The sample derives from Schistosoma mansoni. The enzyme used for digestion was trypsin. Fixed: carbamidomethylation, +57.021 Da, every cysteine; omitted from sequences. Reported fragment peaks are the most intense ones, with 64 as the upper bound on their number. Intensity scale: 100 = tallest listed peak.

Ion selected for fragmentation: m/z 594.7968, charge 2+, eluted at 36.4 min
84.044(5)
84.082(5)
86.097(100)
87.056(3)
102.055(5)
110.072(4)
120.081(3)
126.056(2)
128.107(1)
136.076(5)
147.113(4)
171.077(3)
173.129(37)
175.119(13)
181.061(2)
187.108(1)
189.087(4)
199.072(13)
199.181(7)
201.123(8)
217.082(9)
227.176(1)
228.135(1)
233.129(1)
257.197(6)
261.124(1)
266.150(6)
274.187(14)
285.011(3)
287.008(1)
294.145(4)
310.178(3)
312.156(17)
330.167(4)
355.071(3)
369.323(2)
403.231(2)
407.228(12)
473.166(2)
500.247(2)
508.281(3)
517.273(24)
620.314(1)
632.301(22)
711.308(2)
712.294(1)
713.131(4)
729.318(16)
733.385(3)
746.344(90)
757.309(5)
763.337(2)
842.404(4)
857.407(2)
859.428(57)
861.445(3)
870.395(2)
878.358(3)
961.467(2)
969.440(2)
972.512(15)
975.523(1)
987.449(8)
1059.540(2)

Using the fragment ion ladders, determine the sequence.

Precursor neutral mass is 1187.579 Da (m/z 594.7968, charge state 2+).

With water plus a proton (19.018) as the starting point, the y ladder from the C-terminus reads:
y1 175.119: +156.101 = R
y2 274.187: +99.068 = V
y3 403.231: +129.044 = E
y4 517.273: +114.042 = N
y5 632.301: +115.028 = D
y6 746.344: +114.043 = N
y7 859.428: +113.084 = L/I
y8 972.512: +113.084 = L/I
y9 1059.540: +87.028 = S
From the final y ion to the whole peptide (MH+): 129.05 = E

b-ion series, N-terminus onward, starting at 1.007 (a proton):
b2 217.082: +216.075 = a gap that may be D + T, or E + S (this step gives no order)
b3 330.167: +113.085 = L/I

Assigned peptide ESLLNDNEVR, theoretical mass 1187.578 Da. The mass differences alone cannot distinguish L from I.

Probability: 0.99
Peaks accounted for:
- y1 +R, 175.119
- y2 +V, 274.187
- y3 +E, 403.231
- y4 +N, 517.273
- y5 +D, 632.301
- y6 +N, 746.344
- y7 +L, 859.428
- y8 +L, 972.512
- y9 +S, 1059.540
- b2 +ES, 217.082
- b3 +L, 330.167
- y4-17, 500.247
- y6-17, 729.318
- y7-17, 842.404
- b2-18, 199.072
- b3-18, 312.156
- a1, 102.055
- a2, 189.087
- internal SL-28, 173.129
- internal LL-28, 199.181
- internal SL, 201.123
- internal LL, 227.176
- internal LN, 228.135
- internal NDNE, 473.166
- immonium E-18, 84.044
- immonium L/I, 86.097
- immonium N, 87.056